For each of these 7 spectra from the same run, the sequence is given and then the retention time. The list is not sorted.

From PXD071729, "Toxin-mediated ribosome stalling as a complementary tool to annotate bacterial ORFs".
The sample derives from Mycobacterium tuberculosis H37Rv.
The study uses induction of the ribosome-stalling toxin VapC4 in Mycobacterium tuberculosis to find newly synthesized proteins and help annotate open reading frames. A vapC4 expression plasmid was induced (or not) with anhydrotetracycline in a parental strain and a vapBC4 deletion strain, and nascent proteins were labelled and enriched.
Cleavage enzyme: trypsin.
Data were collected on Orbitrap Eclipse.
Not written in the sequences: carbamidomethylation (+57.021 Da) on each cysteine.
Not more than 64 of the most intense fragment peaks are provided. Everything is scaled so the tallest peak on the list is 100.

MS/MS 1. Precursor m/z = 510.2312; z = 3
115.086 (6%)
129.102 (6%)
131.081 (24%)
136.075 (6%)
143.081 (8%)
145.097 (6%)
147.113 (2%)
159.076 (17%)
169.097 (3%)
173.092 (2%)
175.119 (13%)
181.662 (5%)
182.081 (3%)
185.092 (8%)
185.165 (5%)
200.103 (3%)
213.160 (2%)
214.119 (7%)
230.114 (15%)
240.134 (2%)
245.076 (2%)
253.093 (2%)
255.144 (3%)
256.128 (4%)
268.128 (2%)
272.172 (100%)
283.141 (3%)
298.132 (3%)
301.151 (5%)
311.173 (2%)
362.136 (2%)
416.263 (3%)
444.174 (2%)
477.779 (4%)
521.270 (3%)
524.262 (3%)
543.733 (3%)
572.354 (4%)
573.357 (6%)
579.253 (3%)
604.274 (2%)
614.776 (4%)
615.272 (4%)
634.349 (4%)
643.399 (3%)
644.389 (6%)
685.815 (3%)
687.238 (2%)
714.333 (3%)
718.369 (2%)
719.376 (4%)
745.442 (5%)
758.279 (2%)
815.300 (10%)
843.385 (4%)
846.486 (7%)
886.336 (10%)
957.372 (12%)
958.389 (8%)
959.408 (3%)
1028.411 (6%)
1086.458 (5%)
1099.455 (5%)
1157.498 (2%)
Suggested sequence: SAAAAAGADEW[Trp->Kynurenin]HDPR
Assignment confidence: 0.90
Other contenders: none found
Fragment annotation: 175.119 y_1, 272.172 y_2, 524.262 y_4, 714.333 y_5, 843.385 y_6, 1086.458 y_9, 543.733 y_9++, 1157.498 y_10, 579.253 y_10++, 614.776 y_11++, 685.815 y_13++, 159.076 b_2, 230.114 b_3, 301.151 b_4, 255.144 y_2-NH3, 283.141 b_4-H2O, 131.081 a_2, 115.086 internal AA-CO, 143.081 internal AA, 200.103 internal AAG, 214.119 internal AAA, 245.076 internal DE, 253.093 internal HD
Elution time: 40.2 minutes

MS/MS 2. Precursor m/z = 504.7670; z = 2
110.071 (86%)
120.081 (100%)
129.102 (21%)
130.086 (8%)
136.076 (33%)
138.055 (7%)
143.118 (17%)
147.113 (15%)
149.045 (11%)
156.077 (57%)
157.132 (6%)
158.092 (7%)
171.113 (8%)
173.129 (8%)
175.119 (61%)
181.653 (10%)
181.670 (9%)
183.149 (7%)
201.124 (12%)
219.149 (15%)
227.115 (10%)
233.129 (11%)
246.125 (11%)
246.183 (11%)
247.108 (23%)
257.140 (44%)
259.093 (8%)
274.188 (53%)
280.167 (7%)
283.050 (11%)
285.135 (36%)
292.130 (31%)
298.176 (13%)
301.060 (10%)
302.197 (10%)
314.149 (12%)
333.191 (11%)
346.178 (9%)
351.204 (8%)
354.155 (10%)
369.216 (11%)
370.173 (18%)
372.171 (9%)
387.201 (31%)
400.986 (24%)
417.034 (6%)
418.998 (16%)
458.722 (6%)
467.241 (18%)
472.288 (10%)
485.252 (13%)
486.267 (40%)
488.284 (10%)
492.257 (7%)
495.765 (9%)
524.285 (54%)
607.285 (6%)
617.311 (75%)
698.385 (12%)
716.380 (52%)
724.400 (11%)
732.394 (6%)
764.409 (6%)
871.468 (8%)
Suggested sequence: HFSIPLSAH
Assignment confidence: 0.99
Other contenders: none found
Fragment annotation: 156.077 y_1, 227.115 y_2, 314.149 y_3, 524.285 y_5, 724.400 y_7, 871.468 y_8, 285.135 b_2, 372.171 b_3, 485.252 b_4, 354.155 b_3-H2O, 467.241 b_4-H2O, 764.409 b_7-H2O, 257.140 a_2, 495.765 prec-H2O++, 280.167 internal SIP-H2O, 298.176 internal SIP, 369.216 internal PLSA, 110.071 immonium H, 120.081 immonium F
Elution time: 67.1 minutes

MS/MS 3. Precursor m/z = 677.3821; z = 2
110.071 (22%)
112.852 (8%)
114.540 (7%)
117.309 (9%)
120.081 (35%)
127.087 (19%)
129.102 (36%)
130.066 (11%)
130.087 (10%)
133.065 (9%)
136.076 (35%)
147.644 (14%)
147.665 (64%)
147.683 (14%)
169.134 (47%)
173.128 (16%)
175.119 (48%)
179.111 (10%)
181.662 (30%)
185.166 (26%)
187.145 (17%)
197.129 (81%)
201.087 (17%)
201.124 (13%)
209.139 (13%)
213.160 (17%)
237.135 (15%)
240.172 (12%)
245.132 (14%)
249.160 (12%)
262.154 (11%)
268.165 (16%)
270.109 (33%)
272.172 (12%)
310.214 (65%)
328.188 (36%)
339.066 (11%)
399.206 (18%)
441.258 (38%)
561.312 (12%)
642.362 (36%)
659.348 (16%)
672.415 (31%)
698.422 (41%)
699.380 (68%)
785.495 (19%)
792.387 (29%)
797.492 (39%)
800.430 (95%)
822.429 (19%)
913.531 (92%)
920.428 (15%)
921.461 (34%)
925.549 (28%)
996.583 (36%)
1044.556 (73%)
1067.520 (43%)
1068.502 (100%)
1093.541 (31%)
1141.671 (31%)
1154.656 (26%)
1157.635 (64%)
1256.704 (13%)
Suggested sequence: PVIMLTGPTPATR
Assignment confidence: 0.99
Other contenders: none found
Fragment annotation: 175.119 y_1, 642.362 y_6, 699.380 y_7, 800.430 y_8, 1044.556 y_10, 1157.635 y_11, 1256.704 y_12, 197.129 b_2, 310.214 b_3, 441.258 b_4, 169.134 a_2
Elution time: 77.7 minutes

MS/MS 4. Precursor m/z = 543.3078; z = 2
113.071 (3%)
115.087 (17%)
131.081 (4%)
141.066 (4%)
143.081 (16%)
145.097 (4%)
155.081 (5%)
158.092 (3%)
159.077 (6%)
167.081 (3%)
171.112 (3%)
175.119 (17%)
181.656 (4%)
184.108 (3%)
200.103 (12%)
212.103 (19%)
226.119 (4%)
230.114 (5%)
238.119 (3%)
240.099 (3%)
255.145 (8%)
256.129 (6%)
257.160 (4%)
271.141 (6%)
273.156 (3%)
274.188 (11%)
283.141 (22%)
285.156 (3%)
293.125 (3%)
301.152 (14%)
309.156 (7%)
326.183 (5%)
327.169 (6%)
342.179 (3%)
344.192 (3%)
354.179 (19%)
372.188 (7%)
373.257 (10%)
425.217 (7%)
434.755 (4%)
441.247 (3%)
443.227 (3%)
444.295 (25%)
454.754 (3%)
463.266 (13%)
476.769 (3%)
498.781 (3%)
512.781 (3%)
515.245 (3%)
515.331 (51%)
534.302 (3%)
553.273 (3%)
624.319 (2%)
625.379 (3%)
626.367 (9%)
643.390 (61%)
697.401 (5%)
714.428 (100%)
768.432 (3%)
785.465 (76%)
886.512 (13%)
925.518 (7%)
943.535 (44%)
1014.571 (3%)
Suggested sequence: AAGTAAQAAVVR
Assignment confidence: 0.99
Other contenders: none found
Fragment annotation: 175.119 y_1, 274.188 y_2, 373.257 y_3, 444.295 y_4, 515.331 y_5, 643.390 y_6, 714.428 y_7, 785.465 y_8, 886.512 y_9, 943.535 y_10, 1014.571 y_11, 143.081 b_2, 200.103 b_3, 301.152 b_4, 372.188 b_5, 443.227 b_6, 158.092 y_1-NH3, 257.160 y_2-NH3, 626.367 y_6-NH3, 697.401 y_7-NH3, 768.432 y_8-NH3, 434.755 y_9-H2O++, 925.518 y_10-H2O, 463.266 y_10-H2O++, 498.781 y_11-H2O++, 283.141 b_4-H2O, 354.179 b_5-H2O, 425.217 b_6-H2O, 553.273 b_7-H2O, 115.087 a_2, 273.156 a_4, 344.192 a_5, 534.302 prec-H2O++, 131.081 internal GT-CO, 141.066 internal GT-H2O, 159.077 internal GT, 171.112 internal AV, 212.103 internal AGT-H2O, 230.114 internal AGT, 271.141 internal AAQ, 342.179 internal AAQA
Elution time: 35.4 minutes

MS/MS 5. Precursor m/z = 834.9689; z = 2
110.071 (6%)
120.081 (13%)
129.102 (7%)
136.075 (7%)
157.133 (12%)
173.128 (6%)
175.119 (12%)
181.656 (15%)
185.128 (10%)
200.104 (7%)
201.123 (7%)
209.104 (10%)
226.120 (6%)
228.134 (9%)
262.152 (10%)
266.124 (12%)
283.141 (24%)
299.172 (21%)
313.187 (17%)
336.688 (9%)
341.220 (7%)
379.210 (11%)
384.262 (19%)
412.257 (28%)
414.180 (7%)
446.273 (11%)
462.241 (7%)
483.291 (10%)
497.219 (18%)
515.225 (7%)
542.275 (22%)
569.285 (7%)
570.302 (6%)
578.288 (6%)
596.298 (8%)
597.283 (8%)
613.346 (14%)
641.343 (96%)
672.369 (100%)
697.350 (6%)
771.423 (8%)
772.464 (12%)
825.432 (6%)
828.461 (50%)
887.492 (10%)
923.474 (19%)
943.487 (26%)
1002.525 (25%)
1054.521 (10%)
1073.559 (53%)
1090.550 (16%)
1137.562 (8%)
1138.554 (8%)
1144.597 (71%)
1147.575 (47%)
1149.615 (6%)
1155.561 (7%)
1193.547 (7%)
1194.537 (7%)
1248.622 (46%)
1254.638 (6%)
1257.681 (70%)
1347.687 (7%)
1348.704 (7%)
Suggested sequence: AIAGVIAADDAVALAATR
Assignment confidence: 0.99
Other contenders: none found
Fragment annotation: 175.119 y_1, 772.464 y_8, 887.492 y_9, 1002.525 y_10, 1073.559 y_11, 1144.597 y_12, 1257.681 y_13, 185.128 b_2, 313.187 b_4, 412.257 b_5, 157.133 a_2, 384.262 a_5, 228.134 internal AGV, 341.220 internal IAGV
Elution time: 97.8 minutes

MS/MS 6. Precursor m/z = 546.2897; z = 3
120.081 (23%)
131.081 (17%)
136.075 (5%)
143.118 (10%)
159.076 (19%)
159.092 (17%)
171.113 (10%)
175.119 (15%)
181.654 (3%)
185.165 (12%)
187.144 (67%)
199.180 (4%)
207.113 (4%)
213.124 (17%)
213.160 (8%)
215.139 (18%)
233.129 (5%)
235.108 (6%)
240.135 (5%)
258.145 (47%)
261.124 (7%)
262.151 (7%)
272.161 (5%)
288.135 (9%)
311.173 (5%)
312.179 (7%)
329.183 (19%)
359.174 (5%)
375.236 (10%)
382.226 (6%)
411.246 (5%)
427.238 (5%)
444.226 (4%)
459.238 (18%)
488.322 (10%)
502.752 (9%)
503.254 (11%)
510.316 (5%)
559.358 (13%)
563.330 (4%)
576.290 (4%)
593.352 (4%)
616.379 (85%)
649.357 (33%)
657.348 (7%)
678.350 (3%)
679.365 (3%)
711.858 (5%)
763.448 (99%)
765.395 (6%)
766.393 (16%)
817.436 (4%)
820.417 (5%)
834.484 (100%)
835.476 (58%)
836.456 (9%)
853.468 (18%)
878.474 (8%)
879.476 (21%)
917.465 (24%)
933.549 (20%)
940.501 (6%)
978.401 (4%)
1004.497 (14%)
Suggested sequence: TLLGTFSPYM[Oxidation]VVHR
Assignment confidence: 0.99
Other contenders: none found
Fragment annotation: 175.119 y_1, 312.179 y_2, 411.246 y_3, 510.316 y_4, 657.348 y_5, 329.183 y_5++, 820.417 y_6, 917.465 y_7, 459.238 y_7++, 1004.497 y_8, 502.752 y_8++, 576.290 y_9++, 711.858 y_12++, 215.139 b_2, 817.436 b_8, 593.352 y_5-CH4SO, 853.468 y_7-CH4SO, 427.238 y_7-CH4SO++, 940.501 y_8-CH4SO, 187.144 a_2, 272.161 internal LGT, 120.081 immonium F, 136.075 immonium Y, 503.254 y_8++ 13C
Elution time: 91.6 minutes

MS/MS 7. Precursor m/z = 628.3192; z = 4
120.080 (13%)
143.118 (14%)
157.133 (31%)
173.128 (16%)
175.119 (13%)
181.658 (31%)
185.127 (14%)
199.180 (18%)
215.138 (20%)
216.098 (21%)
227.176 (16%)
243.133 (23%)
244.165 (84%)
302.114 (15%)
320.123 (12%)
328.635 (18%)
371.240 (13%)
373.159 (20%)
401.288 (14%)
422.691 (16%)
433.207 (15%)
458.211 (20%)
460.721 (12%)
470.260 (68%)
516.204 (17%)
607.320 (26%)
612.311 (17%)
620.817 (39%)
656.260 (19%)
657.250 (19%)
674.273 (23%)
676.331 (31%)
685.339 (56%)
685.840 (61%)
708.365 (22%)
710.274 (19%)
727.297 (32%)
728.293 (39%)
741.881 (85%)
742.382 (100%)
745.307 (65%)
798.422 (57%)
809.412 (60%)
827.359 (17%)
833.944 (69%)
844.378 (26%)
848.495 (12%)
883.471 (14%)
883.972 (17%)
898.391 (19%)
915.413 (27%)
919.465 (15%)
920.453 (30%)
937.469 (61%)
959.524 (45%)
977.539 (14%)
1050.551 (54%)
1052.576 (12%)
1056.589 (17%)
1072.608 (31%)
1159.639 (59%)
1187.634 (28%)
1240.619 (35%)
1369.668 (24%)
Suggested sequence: SQGNESAAVALLEW[Trp->Kynurenin]LQTTHPEPK
Assignment confidence: 0.90
Other contenders: none found
Fragment annotation: 244.165 y_2, 470.260 y_4, 607.320 y_5, 708.365 y_6, 809.412 y_7, 937.469 y_8, 1050.551 y_9, 1240.619 y_10, 620.817 y_10++, 1369.668 y_11, 685.339 y_11++, 741.881 y_12++, 798.422 y_13++, 833.944 y_14++, 883.471 y_15++, 216.098 b_2, 516.204 b_5, 674.273 b_7, 745.307 b_8, 844.378 b_9, 915.413 b_10, 919.465 y_8-H2O, 920.453 y_8-NH3, 460.721 y_8-NH3++, 612.311 y_10-NH3++, 676.331 y_11-H2O++, 656.260 b_7-H2O, 657.250 b_7-NH3, 727.297 b_8-H2O, 827.359 b_9-NH3, 898.391 b_10-NH3, 157.133 internal AL-CO, 185.127 internal AL, 199.180 internal LL-CO, 215.138 internal LE-CO, 227.176 internal LL, 243.133 internal LE, 302.114 internal EW[Trp->Kynurenin]-H2O, 320.123 internal EW[Trp->Kynurenin], 433.207 internal LEW[Trp->Kynurenin], 685.840 y_11++ 13C, 742.382 y_12++ 13C, 883.972 y_15++ 13C
Elution time: 110.1 minutes